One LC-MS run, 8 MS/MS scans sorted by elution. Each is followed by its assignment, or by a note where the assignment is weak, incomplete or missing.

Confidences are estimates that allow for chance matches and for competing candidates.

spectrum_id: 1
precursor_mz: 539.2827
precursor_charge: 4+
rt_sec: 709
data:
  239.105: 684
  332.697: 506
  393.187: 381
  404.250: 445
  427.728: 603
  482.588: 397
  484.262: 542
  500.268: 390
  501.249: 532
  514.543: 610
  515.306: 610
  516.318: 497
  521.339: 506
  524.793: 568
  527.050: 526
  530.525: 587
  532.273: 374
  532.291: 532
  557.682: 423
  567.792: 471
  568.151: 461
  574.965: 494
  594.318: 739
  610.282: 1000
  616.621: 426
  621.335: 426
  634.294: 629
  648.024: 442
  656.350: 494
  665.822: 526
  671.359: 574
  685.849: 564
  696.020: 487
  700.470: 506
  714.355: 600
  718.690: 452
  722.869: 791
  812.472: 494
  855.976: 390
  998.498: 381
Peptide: QEKNPLPSKETIEQEKQAG (low)
Neutral mass: 2153.102 Da
Fragment matches: 532.273: y5; 567.792: b10-NH3 2+; 665.822: y12-NH3 2+; 714.355: y13-NH3 2+; 722.869: y13 2+

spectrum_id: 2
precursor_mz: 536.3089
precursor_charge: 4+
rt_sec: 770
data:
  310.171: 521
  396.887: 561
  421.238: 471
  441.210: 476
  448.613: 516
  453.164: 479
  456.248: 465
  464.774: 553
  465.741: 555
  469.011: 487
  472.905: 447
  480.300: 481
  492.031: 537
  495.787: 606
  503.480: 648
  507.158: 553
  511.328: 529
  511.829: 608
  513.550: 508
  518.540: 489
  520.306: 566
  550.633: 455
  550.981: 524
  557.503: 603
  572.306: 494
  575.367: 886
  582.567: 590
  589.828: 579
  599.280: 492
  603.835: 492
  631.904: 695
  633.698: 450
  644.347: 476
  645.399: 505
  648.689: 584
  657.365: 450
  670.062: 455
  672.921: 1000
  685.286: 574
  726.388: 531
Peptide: LSVKAKTAHIVLEDGTKM(ox)KG (low); else AQQKAKTSTKAHSAKKVSATA (very low)
More than one sequence is compatible with the scan.
Neutral mass: 2141.206 Da
Fragment matches (top candidate): 310.171: y6-H2O 2+; 441.210: y8 2+; 520.306: prec-CH4SO 4+; 572.306: y16 3+; 603.835: y11 2+

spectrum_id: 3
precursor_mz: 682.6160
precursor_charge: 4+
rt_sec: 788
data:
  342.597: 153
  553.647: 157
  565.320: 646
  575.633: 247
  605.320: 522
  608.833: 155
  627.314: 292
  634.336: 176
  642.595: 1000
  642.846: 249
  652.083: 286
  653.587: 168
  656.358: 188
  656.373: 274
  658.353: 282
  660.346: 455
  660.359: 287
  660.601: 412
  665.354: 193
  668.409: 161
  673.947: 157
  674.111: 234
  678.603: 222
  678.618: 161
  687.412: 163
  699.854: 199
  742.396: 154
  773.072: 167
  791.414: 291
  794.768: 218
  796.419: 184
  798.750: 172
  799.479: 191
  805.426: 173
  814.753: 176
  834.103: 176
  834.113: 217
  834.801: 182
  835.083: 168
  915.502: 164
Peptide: VQKSRTVDSKSLFHYRQYSAGKAA (fairly high)
Modified residues: none
Chemical formula: C120H191N37O36
Calculated monoisotopic mass: 2726.4252 Da
Matched intensity: 24%
Cleavages seen: 7 of 23
Neutral mass: 2726.435 Da
Fragment matches: 565.320: b10 2+; 605.320: y16 3+; 608.833: b11 2+; 656.373: b12-H2O 2+; 699.854: y12 2+; 791.414: y21 3+; 799.479: b7; 834.103: y22 3+

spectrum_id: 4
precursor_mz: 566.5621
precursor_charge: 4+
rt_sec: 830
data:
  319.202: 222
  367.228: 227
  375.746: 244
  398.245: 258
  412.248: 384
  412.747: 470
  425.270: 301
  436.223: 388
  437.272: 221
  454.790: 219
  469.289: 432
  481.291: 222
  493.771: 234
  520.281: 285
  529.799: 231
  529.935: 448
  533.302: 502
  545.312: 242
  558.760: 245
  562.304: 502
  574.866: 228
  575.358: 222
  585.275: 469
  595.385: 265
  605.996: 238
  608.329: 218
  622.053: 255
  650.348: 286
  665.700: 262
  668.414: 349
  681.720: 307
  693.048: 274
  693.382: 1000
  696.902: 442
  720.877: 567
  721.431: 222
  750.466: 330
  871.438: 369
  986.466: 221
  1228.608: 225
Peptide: SVKAKTAHIVLEDGTKMKGYS (fairly high)
Modified residues: none
Chemical formula: C99H167N27O31S
Calculated monoisotopic mass: 2262.2042 Da
Matched intensity: 36%
Cleavages seen: 8 of 20
Neutral mass: 2262.219 Da
Fragment matches: 412.248: b8 2+; 436.223: y8 2+; 562.304: prec-NH3 4+; 574.866: b11 2+; 585.275: y5; 650.348: y18 3+; 668.414: b7-H2O; 693.048: y19 3+; 696.902: b13 2+; 720.877: y13 2+; 871.438: y8; 986.466: y9; 1228.608: y11

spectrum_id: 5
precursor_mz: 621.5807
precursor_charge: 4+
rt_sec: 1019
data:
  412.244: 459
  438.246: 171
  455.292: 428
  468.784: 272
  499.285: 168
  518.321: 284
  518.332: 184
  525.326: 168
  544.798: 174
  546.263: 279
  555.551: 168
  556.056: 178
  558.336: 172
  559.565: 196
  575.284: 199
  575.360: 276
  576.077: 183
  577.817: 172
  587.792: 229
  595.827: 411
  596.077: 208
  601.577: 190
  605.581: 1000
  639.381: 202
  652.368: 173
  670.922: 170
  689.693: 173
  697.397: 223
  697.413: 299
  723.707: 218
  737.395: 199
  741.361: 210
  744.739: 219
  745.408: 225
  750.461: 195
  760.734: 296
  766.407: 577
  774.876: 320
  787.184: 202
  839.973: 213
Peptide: SVKAKTAHIVLEDGTKM(ox)KGYSFG (fairly high)
Modified residues: oxidation on M17
Chemical formula: C110H179N29O34S
Calculated monoisotopic mass: 2482.2890 Da
Matched intensity: 38%
Cleavages seen: 8 of 22
Neutral mass: 2482.294 Da
Fragment matches: 412.244: b8 2+; 438.246: int KTAH; 468.784: b9 2+; 518.321: b10 2+; 546.263: y10 2+; 605.581: prec-CH4SO 4+; 639.381: b12 2+; 723.707: y20 3+; 741.361: y7-CH4SO; 766.407: y21 3+; 839.973: b16 2+

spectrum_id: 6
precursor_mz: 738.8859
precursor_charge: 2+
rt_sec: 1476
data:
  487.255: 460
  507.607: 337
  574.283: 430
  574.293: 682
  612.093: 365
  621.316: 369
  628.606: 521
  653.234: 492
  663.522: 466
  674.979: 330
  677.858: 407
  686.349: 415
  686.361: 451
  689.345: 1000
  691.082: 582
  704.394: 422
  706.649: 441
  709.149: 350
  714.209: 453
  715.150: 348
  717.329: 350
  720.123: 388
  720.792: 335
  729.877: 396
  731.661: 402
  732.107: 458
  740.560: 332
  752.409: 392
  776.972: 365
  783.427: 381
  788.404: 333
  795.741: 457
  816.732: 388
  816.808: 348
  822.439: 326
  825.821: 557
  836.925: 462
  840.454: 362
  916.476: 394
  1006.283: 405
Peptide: TNKETTIQGLDGLS (fairly high)
Modified residues: none
Chemical formula: C61H105N17O25
Calculated monoisotopic mass: 1475.7468 Da
Matched intensity: 25%
Cleavages seen: 5 of 13
Neutral mass: 1475.757 Da
Fragment matches: 487.255: b9 2+; 574.283: b5; 621.316: b12-NH3 2+; 677.858: b13-NH3 2+; 686.361: b13 2+; 689.345: y7; 729.877: prec-H2O 2+; 788.404: b7; 916.476: b8

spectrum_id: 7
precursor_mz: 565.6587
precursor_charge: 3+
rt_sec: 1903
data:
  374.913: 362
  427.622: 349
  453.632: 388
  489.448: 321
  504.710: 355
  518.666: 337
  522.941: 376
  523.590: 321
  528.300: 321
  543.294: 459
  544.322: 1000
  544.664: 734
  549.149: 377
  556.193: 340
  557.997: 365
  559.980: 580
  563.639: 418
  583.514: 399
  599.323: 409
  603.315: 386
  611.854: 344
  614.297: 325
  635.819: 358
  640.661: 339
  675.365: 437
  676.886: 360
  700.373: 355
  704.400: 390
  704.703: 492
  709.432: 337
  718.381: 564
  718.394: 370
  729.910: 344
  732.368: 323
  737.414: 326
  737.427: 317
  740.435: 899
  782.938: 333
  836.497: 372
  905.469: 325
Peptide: SQKLQM(ox)ILKDYAKL (fairly high)
Modified residues: oxidation on M6
Chemical formula: C76H131N19O22S
Calculated monoisotopic mass: 1693.9437 Da
Matched intensity: 22%
Cleavages seen: 4 of 13
Neutral mass: 1693.954 Da
Fragment matches: 544.322: prec-CH4SO 3+; 559.980: prec-NH3 3+; 718.381: b12 2+; 732.368: b6; 737.414: y6; 740.435: y12 2+

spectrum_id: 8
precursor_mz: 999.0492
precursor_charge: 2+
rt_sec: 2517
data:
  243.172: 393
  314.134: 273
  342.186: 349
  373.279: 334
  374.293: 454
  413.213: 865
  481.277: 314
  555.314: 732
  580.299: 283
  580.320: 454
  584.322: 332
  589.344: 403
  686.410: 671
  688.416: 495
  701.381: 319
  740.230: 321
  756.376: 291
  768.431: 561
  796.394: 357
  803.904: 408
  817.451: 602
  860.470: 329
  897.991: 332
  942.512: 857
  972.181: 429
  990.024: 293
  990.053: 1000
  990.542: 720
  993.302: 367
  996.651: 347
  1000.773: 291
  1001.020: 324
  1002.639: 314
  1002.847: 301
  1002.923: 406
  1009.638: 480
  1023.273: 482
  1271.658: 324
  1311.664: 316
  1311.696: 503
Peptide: ANNLLAGLRGEAMPSELKL (fairly high)
Modified residues: none
Chemical formula: C86H149N25O27S
Calculated monoisotopic mass: 1996.0775 Da
Matched intensity: 43%
Cleavages seen: 6 of 18
Neutral mass: 1996.084 Da
Fragment matches: 243.172: y2-NH3; 314.134: int PSE; 373.279: y3; 413.213: b4; 555.314: b11 2+; 580.299: b6-NH3; 589.344: y5; 686.410: y6; 803.904: b16-H2O 2+; 817.451: y7; 897.991: y17-NH3 2+; 990.053: prec-H2O 2+; 990.542: prec-NH3 2+; 1311.696: b13

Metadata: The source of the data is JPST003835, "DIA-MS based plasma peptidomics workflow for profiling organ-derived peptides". This one is from Mus musculus. The study builds a DIA-MS peptidomics workflow for mouse plasma, using organ-derived peptides to make empirical spectral libraries. Peptide extracts from plasma and eleven organs were acquired by DDA and DIA, used to build libraries, and then applied to plasma DIA data. The sample: material: liver; extract: endogenous peptide extract. Data were acquired on peptides that had not been treated with a protease. MS used: timsTOF HT.